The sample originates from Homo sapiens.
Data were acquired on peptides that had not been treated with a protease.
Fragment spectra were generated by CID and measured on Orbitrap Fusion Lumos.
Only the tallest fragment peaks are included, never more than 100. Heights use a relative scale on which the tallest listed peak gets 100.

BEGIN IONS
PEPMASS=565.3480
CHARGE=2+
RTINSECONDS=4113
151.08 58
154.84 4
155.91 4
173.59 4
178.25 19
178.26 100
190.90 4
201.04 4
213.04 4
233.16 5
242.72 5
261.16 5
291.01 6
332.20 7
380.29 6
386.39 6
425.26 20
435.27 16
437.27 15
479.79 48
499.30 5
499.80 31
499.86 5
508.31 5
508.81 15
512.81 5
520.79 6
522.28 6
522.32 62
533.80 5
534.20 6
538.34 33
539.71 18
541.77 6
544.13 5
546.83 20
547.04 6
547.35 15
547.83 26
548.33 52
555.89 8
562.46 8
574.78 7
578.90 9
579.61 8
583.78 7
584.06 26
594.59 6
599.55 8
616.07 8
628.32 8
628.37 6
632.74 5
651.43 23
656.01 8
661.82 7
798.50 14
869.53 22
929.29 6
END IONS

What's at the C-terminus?
Leucine or isoleucine (L/I).

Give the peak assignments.
- y3 +HRL, 425.26
- y4 +L, 538.34
- y5 +I, 651.43
- y6 +F, 798.50
- y7 +A, 869.53
- y7++, 435.27
- b2 +FL, 261.16
- b3 +A, 332.20
- b8++, 499.80
- a2, 233.16

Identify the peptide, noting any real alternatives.
- FLAFILHRL [secure, 99%]

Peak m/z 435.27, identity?
What appears at m/z 435.27 is y7++, namely the last 7 residues (AFILHRL), charge 2+.